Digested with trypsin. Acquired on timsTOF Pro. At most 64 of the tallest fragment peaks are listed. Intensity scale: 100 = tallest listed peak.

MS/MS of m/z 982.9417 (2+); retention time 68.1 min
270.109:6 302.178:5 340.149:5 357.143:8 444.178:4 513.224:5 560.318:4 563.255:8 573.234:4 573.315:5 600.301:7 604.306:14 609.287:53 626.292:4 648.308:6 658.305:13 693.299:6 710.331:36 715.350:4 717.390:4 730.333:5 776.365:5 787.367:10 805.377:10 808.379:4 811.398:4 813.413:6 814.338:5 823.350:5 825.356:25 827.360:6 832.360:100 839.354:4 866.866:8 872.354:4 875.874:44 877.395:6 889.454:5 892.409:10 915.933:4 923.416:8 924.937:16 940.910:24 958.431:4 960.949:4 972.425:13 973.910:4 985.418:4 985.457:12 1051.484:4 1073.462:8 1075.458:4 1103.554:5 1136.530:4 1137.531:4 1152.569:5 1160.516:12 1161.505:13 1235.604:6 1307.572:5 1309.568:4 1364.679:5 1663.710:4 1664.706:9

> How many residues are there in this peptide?
The peptide is 17 residues long.

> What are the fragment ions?
PGD internal = 270.109; SPGD internal = 357.143; y4+ = 609.287; b7+ = 658.305; y5-NH3+ = 693.299; y5+ = 710.331; b8-H2O+ = 787.367; b8+ = 805.377; y14-H2O++ = 823.350; y6+ = 825.356; y14++ = 832.360; y15-H2O++ = 866.866; y15++ = 875.874; b9+ = 892.409; y16-H2O++ = 923.416; y7+ = 972.425; y8+ = 1073.462; y9+ = 1160.516; y10+ = 1307.572; y14+ = 1663.710

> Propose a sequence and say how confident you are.
TLSPGDSFSTFDTPYC[Propionamide]R
Conf.: secure, 99%

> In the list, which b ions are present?
b7, b8 and b9.

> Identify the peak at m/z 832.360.
Peak m/z 832.360 -> y14++: the last 14 residues (PGDSFSTFDTPYCR), charge 2+.